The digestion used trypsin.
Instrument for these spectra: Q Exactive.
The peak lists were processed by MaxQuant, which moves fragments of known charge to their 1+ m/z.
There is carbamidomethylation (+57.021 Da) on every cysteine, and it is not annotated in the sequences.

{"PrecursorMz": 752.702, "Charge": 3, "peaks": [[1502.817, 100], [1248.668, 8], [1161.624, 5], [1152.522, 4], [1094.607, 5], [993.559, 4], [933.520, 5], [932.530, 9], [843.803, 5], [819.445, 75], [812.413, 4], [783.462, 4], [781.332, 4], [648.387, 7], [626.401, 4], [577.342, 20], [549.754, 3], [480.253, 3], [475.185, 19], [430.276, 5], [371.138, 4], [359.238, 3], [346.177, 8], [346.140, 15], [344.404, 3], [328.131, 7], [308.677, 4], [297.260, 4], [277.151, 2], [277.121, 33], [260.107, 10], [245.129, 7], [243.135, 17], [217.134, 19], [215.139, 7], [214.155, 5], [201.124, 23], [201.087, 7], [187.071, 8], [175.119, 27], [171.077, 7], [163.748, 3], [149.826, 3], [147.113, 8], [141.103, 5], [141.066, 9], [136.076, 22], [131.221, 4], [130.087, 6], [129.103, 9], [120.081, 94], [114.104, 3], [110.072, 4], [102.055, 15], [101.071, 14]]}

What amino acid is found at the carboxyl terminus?
It is arginine (R).

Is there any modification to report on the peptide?
Yes, record cyclisation to pyroglutamate on the N-terminus.

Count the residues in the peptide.
Its length is 21 residues.

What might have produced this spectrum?
[Gln->pyro-Glu]-QSFESTPFTSTQIGNAFAALR (prob. 99%)

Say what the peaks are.
mz,ion
175.12,y1 +R
359.24,y3 +AL
430.28,y4 +A
577.34,y5 +F
648.39,y6 +A
819.45,y8 +GN
932.53,y9 +I
1161.62,y11 +TQ
1248.67,y12 +S
346.14,b3 +[Gln->pyro-Glu]-QSF
475.19,b4 +E
328.13,b3-H2O
171.08,a2
217.13,PF-CO internal
245.13,PF internal
346.18,TPF internal
101.07,Q immonium
102.06,E immonium
120.08,F immonium

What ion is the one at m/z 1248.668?
At m/z 1248.668 the ion is y12, which denotes the last 12 residues (STQIGNAFAALR), charge 1+.

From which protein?
Uncharacterized protein (Tb11.02.1860, Q385Y5), residues 105 to 125.

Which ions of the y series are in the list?
y1, y3, y4, y5, y6, y8, y9, y11 and y12.